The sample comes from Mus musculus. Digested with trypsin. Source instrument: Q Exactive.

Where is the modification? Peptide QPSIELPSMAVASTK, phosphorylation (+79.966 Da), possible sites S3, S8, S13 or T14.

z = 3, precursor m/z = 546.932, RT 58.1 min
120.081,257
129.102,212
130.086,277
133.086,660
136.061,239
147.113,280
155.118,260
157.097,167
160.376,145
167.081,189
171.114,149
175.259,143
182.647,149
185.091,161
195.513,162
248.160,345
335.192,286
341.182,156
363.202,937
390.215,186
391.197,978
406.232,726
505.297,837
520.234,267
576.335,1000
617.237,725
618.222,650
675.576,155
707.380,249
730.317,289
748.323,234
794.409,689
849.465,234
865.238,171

The modification must be on S3, not on S8, to fit b6+ at 748.323 and y8+ at 794.409. y4+ at 406.232, y5+ at 505.297 and y6+ at 576.335 will fit S3 but will not fit S13. Judged by y4+ at 406.232, y5+ at 505.297 and y6+ at 576.335, the fit is to S3 and not to T14. The modified residue is S3: QPS[+79.9663]IELPSMAVASTK.

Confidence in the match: almost certain
Matched peaks:
576.335 y6+
505.297 y5+
406.232 y4+
617.237 b5-H2O+
794.409 y8+
618.222 b5-NH3+
248.160 y2+
730.317 b6-H2O+
335.192 y3+
147.113 y1+
130.086 y1-NH3+
707.380 y7+
748.323 b6+
129.102 y1-H2O+
167.081 int PS-H2O
157.097 int PS-CO
185.091 int PS
171.114 int AV